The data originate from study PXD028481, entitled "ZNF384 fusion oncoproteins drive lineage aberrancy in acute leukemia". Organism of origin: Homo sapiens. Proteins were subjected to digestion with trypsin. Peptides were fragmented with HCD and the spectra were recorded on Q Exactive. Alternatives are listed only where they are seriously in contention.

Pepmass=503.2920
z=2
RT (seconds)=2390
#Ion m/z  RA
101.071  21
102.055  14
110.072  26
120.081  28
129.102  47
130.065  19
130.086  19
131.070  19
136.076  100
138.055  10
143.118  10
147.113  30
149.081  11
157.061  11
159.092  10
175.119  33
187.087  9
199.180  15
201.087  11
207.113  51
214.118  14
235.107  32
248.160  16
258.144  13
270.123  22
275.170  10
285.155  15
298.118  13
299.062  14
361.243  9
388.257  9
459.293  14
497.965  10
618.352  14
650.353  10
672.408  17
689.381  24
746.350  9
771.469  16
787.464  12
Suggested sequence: YAVNVALQK, probability 99%
Precursor error: +3.9 ppm
Explained intensity: 50%
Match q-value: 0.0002
Organism: Homo sapiens
Residues whose order the peaks leave open: Y1-A2, N4-V5
Fragment annotation: 101.071: Imm-Q | 129.102: y1-H2O | 130.086: y1-NH3 | 136.076: Imm-Y | 147.113: y1 | 207.113: a2 | 235.107: b2 | 258.144: y2-NH3 | 275.170: y2 | 285.155: AVN internal | 388.257: y3 | 459.293: y4 | 672.408: y6 | 771.469: y7